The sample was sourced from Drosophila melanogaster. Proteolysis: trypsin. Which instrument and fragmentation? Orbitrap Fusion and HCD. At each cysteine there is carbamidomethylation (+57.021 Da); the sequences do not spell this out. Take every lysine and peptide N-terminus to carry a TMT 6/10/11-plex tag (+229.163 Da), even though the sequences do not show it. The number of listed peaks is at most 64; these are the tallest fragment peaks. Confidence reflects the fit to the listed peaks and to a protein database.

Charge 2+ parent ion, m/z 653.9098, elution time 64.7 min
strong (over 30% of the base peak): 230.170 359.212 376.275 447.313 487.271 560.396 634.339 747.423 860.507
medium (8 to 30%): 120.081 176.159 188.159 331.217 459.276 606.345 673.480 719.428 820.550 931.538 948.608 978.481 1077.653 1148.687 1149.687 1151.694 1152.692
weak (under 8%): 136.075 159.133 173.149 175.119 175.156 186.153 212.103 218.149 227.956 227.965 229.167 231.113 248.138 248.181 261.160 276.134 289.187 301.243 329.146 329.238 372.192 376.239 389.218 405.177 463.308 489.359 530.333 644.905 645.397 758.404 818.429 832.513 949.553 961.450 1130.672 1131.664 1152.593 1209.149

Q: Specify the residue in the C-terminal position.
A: K, lysine.

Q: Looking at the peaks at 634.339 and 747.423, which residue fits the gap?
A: Difference 113.084, in line with leucine or isoleucine (L/I) (residue mass 113.084).

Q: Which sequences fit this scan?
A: EQFLIAK, very strong

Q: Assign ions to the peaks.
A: 120.08 is imm F | 230.17 is cleaved tag | 248.14 is internal QF-CO | 261.16 is internal FL | 276.13 is internal QF | 331.22 is a1 | 359.21 is b1 | 376.28 is y1 | 389.22 is internal QFL | 447.31 is y2 | 459.28 is a2 | 487.27 is b2 | 560.40 is y3 | 606.35 is a3 | 634.34 is b3 | 644.91 is parent-H2O++ | 645.40 is parent-NH3++ | 673.48 is y4 | 719.43 is a4 | 747.42 is b4 | 820.55 is y5 | 832.51 is a5 | 860.51 is b5 | 931.54 is b6 | 948.61 is y6

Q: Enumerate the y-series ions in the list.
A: y1, y2, y3, y4, y5 and y6.